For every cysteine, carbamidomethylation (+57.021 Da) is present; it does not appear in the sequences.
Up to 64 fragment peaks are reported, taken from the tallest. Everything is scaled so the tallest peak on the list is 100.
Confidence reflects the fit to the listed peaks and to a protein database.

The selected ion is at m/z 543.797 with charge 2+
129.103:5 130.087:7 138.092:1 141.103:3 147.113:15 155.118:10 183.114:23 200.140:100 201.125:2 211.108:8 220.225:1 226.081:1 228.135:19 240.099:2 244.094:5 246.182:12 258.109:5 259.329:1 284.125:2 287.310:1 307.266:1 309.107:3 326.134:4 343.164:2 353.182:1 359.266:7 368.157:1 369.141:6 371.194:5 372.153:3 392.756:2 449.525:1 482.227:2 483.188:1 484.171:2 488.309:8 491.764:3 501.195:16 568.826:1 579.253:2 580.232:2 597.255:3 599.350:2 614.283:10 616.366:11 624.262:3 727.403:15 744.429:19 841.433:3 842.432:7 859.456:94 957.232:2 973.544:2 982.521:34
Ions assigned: y1 (147.113), y2 (246.182), y3 (359.266), y4 (488.309), y5 (616.366), y6 (744.429), y7 (859.456), b2 (228.135), b3 (343.164), y1-H2O (129.103), y1-NH3 (130.087), y6-NH3 (727.403), y7-NH3 (842.432), b2-NH3 (211.108), b3-NH3 (326.134), a2 (200.140), int. QE-H2O (240.099), int. DQ (244.094), int. QE (258.109), int. QEL-H2O (353.182), int. QEL (371.194), int. DQQ (372.153), int. DQQE (501.195)
Top hit: NLDQQELVK
Est. probability: 0.99
PTMs: none
Neutral mass: 1085.579 Da
Order taken from the database: N1-L2

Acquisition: Sampled organism(s): Homo sapiens. The enzyme used for digestion was trypsin. The fragmentation method was HCD.